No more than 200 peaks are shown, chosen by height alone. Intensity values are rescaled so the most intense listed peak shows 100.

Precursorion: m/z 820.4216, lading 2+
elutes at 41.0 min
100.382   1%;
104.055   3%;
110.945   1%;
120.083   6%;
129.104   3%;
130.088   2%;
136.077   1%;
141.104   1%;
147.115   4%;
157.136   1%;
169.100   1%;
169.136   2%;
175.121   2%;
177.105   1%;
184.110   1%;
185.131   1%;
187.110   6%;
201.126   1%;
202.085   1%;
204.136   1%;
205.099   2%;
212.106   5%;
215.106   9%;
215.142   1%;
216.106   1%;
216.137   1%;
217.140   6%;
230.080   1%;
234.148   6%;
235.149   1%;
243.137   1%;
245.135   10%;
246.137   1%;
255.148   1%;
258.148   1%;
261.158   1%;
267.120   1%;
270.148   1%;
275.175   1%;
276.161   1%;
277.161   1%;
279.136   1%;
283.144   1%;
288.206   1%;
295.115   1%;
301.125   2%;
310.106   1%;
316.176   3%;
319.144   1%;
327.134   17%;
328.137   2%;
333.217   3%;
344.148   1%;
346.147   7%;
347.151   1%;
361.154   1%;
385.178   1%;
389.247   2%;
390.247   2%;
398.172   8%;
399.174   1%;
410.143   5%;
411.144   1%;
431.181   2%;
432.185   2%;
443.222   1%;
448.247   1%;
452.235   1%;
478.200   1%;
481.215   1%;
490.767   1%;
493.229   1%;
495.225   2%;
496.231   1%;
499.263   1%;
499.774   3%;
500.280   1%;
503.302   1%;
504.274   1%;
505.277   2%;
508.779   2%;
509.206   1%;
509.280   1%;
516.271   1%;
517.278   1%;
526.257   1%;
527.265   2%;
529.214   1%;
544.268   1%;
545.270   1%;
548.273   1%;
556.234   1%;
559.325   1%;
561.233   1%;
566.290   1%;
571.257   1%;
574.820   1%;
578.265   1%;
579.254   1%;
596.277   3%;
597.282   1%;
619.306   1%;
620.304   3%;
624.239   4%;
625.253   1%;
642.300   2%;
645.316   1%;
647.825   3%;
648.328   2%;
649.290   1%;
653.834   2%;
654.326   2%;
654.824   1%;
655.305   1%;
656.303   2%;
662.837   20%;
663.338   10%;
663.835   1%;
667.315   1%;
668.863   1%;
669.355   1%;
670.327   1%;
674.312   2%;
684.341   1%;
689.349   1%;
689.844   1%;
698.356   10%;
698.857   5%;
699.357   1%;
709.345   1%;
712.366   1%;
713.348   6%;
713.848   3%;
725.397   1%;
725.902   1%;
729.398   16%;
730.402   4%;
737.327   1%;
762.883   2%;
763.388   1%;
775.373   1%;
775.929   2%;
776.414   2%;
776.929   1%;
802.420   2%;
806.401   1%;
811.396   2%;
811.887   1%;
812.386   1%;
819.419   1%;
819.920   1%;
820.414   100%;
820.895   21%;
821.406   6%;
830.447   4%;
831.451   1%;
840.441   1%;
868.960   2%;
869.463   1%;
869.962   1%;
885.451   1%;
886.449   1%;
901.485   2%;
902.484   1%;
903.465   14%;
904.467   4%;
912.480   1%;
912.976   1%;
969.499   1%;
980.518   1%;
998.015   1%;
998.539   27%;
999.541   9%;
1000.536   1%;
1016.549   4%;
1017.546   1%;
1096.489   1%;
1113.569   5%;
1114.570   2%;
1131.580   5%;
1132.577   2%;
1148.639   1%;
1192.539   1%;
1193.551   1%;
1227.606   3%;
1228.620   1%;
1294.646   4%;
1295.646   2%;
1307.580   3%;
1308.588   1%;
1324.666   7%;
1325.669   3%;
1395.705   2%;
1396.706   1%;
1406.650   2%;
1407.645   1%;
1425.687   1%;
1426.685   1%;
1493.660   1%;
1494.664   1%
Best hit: IMAPNDPATPENTLR
How sure: very high, 99%
Could also be: none close
Mods: none
Monoisotopic mass: 1638.8036 Da
Precursor mass error: +15.3 ppm
Backbone bonds with an ion: 11 of 14
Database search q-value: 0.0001
Ions assigned: 820.414 [parent 2+], 998.539 [y9], 662.837 [y12 2+], 327.134 [internal PND], 729.398 [y6], 698.356 [y13 2+], 663.338 [y12 2+ iso1], 245.135 [b2], 999.541 [y9 iso1], 398.172 [internal APND], 1324.666 [y12], 217.140 [a2], 698.857 [y13 2+ iso1], 212.106 [internal PN], 1113.569 [y10], 830.447 [y7], 730.402 [y6 iso1], 1325.669 [y12 iso1], 104.055 [imm(M)], 499.774 [y9 2+], 316.176 [b3], 596.277 [internal PNDPAT], 1227.606 [y11], 328.137 [internal PND iso1], 901.485 [y8], 1114.570 [y10 iso1], 495.225 [internal PNDPA], 1395.705 [y13], 653.834 [y12-H2O 2+], 642.300 [b6], 654.326 [y12-NH3 2+], 175.121 [y1], 831.451 [y7 iso1], 169.100 [internal AP], 503.302 [y4], 597.282 [internal PNDPAT iso1], 689.844 [y13-NH3 2+], 663.835 [y12 2+ iso2], 500.280 [y9 2+ iso1], 399.174 [internal APND iso1], 1000.536 [y9 iso2], 288.206 [y2], 490.767 [y9-H2O 2+], 1396.706 [y13 iso1], 141.104 [internal AP-CO], 202.085 [internal ND-CO], 246.137 [b2 iso1], 689.349 [y13-H2O 2+], 184.110 [internal PN-CO], 654.824 [y12-NH3 2+ iso1], 270.148 [internal PAT], 902.484 [y8 iso1], 385.178 [internal DPAT], 283.144 [internal APN], 712.366 [y6-NH3], 699.357 [y13 2+ iso2], 215.142 [internal TL], 496.231 [internal PNDPA iso1], 230.080 [internal ND]
Likely also present: DVMYDIPSRDDVSK (2+), giving 147.115 [y1], 215.106 [b2], 234.148 [y2], 333.217 [y3], 346.147 [b3], 448.247 [y4], 624.239 [b5], 737.327 [b6], 903.465 [y8], 1016.549 [y9], 1131.580 [y10], 1192.539 [b10], 1294.646 [y11], 1307.580 [b11], 1406.650 [b12], 1425.687 [y12]

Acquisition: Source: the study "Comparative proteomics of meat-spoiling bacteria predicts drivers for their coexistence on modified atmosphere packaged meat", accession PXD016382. Sample details: material: bacterial cells; medium: meat simulation medium; time: exponential growth phase. Enzyme used for proteolysis: trypsin. The mass spectrometer used was Q Exactive HF-X, with HCD as the fragmentation method.